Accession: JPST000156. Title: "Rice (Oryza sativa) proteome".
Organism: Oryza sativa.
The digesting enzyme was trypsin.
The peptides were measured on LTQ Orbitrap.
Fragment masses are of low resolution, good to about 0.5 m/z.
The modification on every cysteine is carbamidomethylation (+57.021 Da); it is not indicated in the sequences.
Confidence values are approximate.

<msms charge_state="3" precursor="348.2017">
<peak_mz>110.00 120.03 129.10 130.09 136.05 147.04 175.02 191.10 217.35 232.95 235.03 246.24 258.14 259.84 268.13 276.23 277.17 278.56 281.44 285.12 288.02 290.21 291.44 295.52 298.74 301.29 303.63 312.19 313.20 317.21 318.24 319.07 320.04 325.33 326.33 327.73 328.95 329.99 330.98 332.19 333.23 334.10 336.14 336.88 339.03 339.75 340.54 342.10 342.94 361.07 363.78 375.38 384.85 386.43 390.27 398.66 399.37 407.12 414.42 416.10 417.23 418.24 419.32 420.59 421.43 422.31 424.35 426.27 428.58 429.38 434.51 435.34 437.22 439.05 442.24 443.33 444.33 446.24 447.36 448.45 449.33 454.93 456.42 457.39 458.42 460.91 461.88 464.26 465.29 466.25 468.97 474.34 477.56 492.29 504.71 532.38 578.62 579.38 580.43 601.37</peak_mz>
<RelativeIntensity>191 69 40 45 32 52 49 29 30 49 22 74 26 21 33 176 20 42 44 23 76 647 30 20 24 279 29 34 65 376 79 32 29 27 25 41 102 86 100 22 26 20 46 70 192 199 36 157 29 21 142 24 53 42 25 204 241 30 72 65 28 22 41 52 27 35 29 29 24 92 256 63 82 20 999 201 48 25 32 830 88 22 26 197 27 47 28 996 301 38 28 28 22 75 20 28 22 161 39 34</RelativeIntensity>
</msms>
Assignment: RTALHFAAR
How sure: confident, 99%
Mods: none | Formula: C46H75N17O11 | Mass error: +0.1 ppm | Share of listed intensity explained: 47% | Cleavages seen: 5 of 8 | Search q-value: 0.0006 | Stretches of unproven order: R1-T2, A3-L4, A8-R9
Fragment assignments: 246.24: y2, 317.21: y3, 464.26: y4, 601.37: y5, 258.14: b2, 442.24: b4, 579.38: b5, 290.21: b5^2, 363.78: b6^2, 399.37: b7^2, 301.29: y5^2 or a3, 110.00: immonium H, 443.33: b4 13C, 465.29: y4 13C, 580.43: b5 13C